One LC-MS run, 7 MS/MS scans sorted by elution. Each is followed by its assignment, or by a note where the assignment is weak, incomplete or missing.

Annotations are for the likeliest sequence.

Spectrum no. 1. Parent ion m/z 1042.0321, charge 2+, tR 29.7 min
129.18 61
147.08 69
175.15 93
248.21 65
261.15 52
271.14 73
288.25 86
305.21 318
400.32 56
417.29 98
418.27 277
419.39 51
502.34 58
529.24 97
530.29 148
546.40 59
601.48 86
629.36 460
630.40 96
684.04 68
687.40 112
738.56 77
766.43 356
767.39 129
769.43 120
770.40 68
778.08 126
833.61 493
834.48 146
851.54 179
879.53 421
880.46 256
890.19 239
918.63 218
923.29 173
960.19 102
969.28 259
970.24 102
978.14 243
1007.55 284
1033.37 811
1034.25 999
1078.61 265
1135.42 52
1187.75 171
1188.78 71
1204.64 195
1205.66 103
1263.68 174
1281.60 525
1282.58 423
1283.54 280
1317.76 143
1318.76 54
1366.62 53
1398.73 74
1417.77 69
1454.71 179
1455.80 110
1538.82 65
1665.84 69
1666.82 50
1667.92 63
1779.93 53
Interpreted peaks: y1-H2O 129.18 | y1 147.08 | y2 248.21 | b2-NH3 271.14 | b2 288.25 | y3 305.21 | b3 417.29 | y4 418.27 | y4 iso1 419.39 | a4 502.34 | y5-NH3 529.24 | b4 530.29 | y5 546.40 | a5 601.48 | b5 629.36 | b5 iso1 630.40 | b12^2+ 684.04 | a6 738.56 | b6 766.43 | b6 iso1 767.39 | b14^2+ 769.43 | b15^2+ 833.61 | a7 851.54 | b7 879.53 | b7 iso1 880.46 | b17^2+ 918.63 | b18^2+ 969.28 | b8 1007.55 | precursor-H2O^2+ 1033.37 | b9 1078.61 | y12 1204.64 | y12 iso1 1205.66 | b11 1263.68 | y13 1317.76 | y13 iso1 1318.76 | b12 1366.62 | y14 1454.71 | y14 iso1 1455.80 | b15 1665.84
Suggested sequence: MREIVHIQAGQCGNQIGTK
Reliability: 0.90
From protein: Tubulin beta-6 chain (TUBB6, Q9BUF5)

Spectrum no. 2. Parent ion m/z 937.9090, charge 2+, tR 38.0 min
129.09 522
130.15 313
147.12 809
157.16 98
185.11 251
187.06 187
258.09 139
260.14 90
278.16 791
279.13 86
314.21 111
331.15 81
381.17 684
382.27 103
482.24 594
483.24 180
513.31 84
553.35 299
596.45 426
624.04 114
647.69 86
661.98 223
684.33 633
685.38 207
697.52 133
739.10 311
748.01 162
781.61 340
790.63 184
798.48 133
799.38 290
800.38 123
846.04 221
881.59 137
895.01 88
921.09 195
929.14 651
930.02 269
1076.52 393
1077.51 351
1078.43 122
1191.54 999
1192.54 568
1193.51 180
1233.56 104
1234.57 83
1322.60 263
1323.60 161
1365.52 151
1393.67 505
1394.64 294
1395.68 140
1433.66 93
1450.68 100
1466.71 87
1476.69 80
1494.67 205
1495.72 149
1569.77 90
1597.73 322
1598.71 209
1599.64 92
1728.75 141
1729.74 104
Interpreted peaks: y1-H2O 129.09 | y1 147.12 | a2 157.16 | b2 185.11 | y2-H2O 260.14 | y2 278.16 | b3 314.21 | y3 381.17 | y3 iso1 382.27 | y4 482.24 | y4 iso1 483.24 | b5 513.31 | y5 553.35 | b10^2+ 596.45 | b11^2+ 661.98 | y6 684.33 | y6 iso1 685.38 | b12^2+ 697.52 | b13^2+ 748.01 | y13^2+ 781.61 | b7 798.48 | y7 799.38 | y7 iso1 800.38 | y14^2+ 846.04 | y15^2+ 881.59 | precursor-H2O^2+ 929.14 | b9 1076.52 | b10 1191.54 | b10 iso1 1192.54 | y10 1233.56 | y10 iso1 1234.57 | b11 1322.60 | b11 iso1 1323.60 | b12 1393.67 | b12 iso1 1394.64 | y12 1433.66 | a13 1466.71 | b13-H2O 1476.69 | b13 1494.67 | b13 iso1 1495.72 | b14 1597.73 | b14 iso1 1598.71 | b15 1728.75 | b15 iso1 1729.74
Suggested sequence: LAEQAERYDDMATCMK
Reliability: 0.90
From protein: 14-3-3 protein theta (YWHAQ, P27348)

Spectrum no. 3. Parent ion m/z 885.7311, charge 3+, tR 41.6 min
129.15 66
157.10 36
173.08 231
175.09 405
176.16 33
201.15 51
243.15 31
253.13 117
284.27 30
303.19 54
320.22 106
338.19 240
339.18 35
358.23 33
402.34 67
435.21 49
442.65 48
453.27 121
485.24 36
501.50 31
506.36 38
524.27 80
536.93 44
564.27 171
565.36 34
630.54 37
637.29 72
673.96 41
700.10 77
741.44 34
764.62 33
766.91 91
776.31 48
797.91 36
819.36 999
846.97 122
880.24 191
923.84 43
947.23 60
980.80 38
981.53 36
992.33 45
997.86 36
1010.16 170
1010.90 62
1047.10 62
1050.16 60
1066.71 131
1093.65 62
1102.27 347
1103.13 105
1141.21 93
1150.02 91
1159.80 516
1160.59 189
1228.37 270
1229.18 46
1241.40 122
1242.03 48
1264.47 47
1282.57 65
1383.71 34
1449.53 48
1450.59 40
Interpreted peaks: b2 129.15 | y1-H2O 157.10 | y1 175.09 | b3 243.15 | b5^2+ 253.13 | y2 303.19 | b4 358.23 | y3 402.34 | y4 501.50 | y19^3+ 766.91 | a10 1102.27 | y19^2+ 1150.02 | b22^2+ or b11-H2O 1241.40
Suggested sequence: GANDFMCDEM[+15.9949]ERSLHDALCVVKR
Reliability: 0.65
Competing matches: GANDFM[+15.9949]CDEMERSLHDALCVVKR - 0.25
From protein: T-complex protein 1 subunit alpha (TCP1, P17987)

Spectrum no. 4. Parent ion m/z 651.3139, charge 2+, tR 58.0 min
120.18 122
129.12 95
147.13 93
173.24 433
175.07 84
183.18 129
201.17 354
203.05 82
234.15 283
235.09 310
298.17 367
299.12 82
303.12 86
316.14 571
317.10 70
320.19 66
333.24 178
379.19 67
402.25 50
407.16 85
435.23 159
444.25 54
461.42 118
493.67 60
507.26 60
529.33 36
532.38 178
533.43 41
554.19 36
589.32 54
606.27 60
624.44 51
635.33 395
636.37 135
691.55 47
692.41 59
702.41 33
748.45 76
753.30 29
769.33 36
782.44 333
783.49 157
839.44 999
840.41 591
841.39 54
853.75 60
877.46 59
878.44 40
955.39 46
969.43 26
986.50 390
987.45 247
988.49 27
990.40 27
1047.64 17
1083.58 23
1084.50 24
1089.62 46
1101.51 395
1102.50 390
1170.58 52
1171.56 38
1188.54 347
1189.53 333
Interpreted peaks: immonium F 120.18 | y1-H2O 129.12 | y1 147.13 | a2 173.24 | b2-H2O 183.18 | b2 201.17 | y2 234.15 | b3-H2O 298.17 | b3 316.14 | y3 333.24 | a4 435.23 | y4-NH3 444.25 | y4 461.42 | y9^2+ 493.67 | y5 532.38 | y5 iso1 533.43 | y6 635.33 | y6 iso1 636.37 | b7-NH3 753.30 | y7 782.44 | y7 iso1 783.49 | y8 839.44 | y8 iso1 840.41 | b8 841.39 | y9 986.50 | y9 iso1 987.45 | y10-H2O 1083.58 | y10-NH3 1084.50 | y10 1101.51 | y11-H2O 1170.58 | y11 1188.54
Suggested sequence: LSDFGFCAQVSK
Reliability: 0.90

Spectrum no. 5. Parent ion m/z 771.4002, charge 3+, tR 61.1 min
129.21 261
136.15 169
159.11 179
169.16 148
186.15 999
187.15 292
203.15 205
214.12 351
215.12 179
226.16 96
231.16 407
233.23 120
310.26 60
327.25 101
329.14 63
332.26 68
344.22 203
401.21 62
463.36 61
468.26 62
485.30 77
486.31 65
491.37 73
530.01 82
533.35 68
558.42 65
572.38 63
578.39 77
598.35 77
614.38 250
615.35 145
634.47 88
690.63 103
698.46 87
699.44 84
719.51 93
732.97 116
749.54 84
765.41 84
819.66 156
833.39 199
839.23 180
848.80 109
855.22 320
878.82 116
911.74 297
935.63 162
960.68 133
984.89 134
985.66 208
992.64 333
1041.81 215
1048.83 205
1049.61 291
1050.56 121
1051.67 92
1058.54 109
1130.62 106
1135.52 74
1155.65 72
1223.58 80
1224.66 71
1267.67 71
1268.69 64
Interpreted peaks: immonium Y 136.15 | a2 203.15 | b2 231.16 | y3 332.26 | b3 344.22 | b4 491.37 | y5 598.35 | y11^2+ 634.47 | y13^2+ 719.51 | precursor-H2O^3+ 765.41 | y15^2+ 819.66 | y16^2+ 855.22 | y17^2+ 911.74 | y18^2+ 984.89 | y19^2+ 1041.81 | y10 1130.62 | y11 1267.67 | y11 iso1 1268.69
Suggested sequence: TELFIAAEGIHTGQFVYCGKK
Reliability: 0.90
From protein: Large ribosomal subunit protein uL2 (RPL8, P62917)

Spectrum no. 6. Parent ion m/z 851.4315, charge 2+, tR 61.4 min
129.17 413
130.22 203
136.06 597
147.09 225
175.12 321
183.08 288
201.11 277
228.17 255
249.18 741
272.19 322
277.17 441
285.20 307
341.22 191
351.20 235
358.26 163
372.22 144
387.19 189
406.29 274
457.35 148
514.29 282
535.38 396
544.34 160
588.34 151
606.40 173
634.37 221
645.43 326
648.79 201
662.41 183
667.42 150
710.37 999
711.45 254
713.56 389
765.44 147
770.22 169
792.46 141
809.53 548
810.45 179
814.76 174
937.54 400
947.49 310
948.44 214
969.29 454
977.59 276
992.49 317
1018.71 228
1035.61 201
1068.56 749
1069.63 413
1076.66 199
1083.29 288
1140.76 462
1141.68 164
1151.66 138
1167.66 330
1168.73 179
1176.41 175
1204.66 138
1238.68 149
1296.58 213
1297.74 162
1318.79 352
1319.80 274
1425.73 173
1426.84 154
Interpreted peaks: y1-H2O 129.17 | y1 147.09 | a2 249.18 | b2 277.17 | y3 351.20 | b3 406.29 | y4 514.29 | a5 606.40 | b5 634.37 | y11^2+ 648.79 | y6 710.37 | y6 iso1 711.45 | y12^2+ 713.56 | b6 765.44 | y13^2+ 770.22 | y7-NH3 792.46 | y7 809.53 | y7 iso1 810.45 | y8 937.54 | b8 992.49 | y9 1068.56 | y9 iso1 1069.63 | y10 1167.66 | y10 iso1 1168.73 | y11 1296.58 | y11 iso1 1297.74 | y12 1425.73 | y12 iso1 1426.84
Suggested sequence: YLEEVMKVPVYCTK
Reliability: 0.90
From protein: Phosphoacetylglucosamine mutase (PGM3, O95394)

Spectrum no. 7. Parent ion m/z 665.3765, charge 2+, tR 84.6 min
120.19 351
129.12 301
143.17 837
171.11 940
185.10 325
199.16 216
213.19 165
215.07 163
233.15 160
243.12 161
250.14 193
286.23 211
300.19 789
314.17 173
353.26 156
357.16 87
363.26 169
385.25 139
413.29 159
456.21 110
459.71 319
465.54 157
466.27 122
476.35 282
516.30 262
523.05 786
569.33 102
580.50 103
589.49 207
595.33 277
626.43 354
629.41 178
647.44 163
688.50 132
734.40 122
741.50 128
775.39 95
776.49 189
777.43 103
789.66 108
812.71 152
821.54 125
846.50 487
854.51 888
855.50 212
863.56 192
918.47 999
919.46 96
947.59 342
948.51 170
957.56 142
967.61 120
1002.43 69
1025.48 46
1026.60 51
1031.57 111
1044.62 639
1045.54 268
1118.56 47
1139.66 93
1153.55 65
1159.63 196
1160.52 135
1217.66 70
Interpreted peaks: y1-H2O 129.12 | a2 143.17 | b2 171.11 | y2-NH3 233.15 | y2 250.14 | b3 286.23 | y3 363.26 | a5 456.21 | b5-H2O 466.27 | y4 476.35 | y10^2+ 523.05 | y11^2+ 580.50 | y5 589.49 | y6 688.50 | b8 741.50 | y8 846.50 | b9 854.51 | b9 iso1 855.50 | y9 947.59 | y9 iso1 948.51 | b10 967.61 | y10-H2O 1026.60 | y10 1044.62 | y10 iso1 1045.54 | y11 1159.63 | y11 iso1 1160.52
Suggested sequence: GLDPTGTVILLCK
Reliability: 0.90
From protein: Superkiller complex protein 2 (SKIC2, Q15477)

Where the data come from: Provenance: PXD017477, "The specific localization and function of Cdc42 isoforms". Sample origin: Homo sapiens. Sample details: strain: HEK; material: cell lysate; extract: GFP-Trap immunoprecipitation, on-bead trypsin/LysC digest; time: 2 days after transfection. Proteins were proteolysed with trypsin. The peptide ions were fragmented by HCD; the mass spectrometer was Orbitrap Fusion. Fragment m/z values are accurate only to about 0.5.